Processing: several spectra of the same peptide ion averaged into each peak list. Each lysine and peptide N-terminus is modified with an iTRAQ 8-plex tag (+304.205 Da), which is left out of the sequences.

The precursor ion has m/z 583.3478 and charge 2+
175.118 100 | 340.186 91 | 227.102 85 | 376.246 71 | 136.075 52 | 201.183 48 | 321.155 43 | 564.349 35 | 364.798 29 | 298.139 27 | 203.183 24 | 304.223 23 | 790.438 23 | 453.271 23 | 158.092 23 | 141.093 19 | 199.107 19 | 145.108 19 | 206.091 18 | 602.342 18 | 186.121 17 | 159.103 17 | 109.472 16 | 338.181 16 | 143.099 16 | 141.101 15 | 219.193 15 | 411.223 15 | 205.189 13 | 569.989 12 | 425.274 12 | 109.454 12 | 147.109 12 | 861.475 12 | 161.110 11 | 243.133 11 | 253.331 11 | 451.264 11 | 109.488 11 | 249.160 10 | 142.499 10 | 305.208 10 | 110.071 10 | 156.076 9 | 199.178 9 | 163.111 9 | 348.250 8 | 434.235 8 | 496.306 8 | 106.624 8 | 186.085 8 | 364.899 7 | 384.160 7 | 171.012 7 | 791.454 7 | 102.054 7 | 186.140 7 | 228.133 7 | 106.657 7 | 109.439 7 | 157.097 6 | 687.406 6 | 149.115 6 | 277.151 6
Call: APELLYR (confidence 0.99)
Elemental formula: C47[13C]7H88N13[15N]O14 | Matched intensity: 44% | Species: Arabidopsis thaliana | Order not shown by the fragments: P2-E3
Fragment ions:
* 175.118 = y1
* 338.181 = y2
* 451.264 = y3
* 564.349 = y4
* 790.438 = y6
* 376.246 = b1
* 602.342 = b3
* 158.092 = y1-NH3
* 321.155 = y2-NH3
* 434.235 = y3-NH3
* 348.250 = a1
* 340.186 = int(PEL)
* 453.271 = int(PELL)
* 102.054 = immonium E
* 136.075 = immonium Y
* 305.208 = tag ion
* 791.454 = y6 13C

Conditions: Organism: Arabidopsis thaliana. Fragmentation mode: HCD.